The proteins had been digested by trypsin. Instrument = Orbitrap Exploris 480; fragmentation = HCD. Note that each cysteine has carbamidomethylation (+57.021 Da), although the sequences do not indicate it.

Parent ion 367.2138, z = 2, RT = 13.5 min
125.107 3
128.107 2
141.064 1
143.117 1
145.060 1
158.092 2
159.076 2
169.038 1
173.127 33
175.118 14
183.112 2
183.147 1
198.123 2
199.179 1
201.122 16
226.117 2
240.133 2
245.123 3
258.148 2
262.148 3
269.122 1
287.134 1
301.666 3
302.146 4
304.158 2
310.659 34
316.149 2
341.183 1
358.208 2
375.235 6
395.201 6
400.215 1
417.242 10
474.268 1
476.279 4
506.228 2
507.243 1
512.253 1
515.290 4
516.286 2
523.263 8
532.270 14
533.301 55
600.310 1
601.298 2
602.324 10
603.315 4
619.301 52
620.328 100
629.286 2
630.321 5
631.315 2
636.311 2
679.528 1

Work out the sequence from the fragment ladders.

A precursor at m/z 367.2138 with charge 2+ means a neutral mass of 732.413 Da.

y ions read from the C-terminal end; the starting point is water plus a proton (19.018):
y1 175.118: +156.100 = R
y2 262.148: +87.030 = S
y3 375.235: +113.087 = L/I
y4 476.279: +101.044 = T
y5 533.301: +57.022 = G
y6 620.328: +87.027 = S
Gap from the last y ion to MH+: 113.09 = L/I

b ladder (N-terminus first), start = proton (1.007):
b2 201.122: +200.115 = a mass that would fit L/I + S, or T + V
b3 258.148: +57.026 = G

Peptide match LSGTLSR; calc. mass 732.413 Da. Telling L from I takes more than these masses.

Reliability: confident
What each peak is: y1 +R (175.118), y2 +S (262.148), y3 +L (375.235), y4 +T (476.279), y5 +G (533.301), y6 +S (620.328), b2 +LS (201.122), b3 +G (258.148), y1-NH3 (158.092), y2-NH3 (245.123), y5-H2O (515.290), y6-H2O (602.324), y6-NH3 (603.315), y6-H2O^2 (301.666), b2-H2O (183.112), b3-H2O (240.133), b4-H2O (341.183), a2 (173.127), precursor-H2O^2 (358.208), internal GT-H2O (141.064), internal SG (145.060), internal GT (159.076)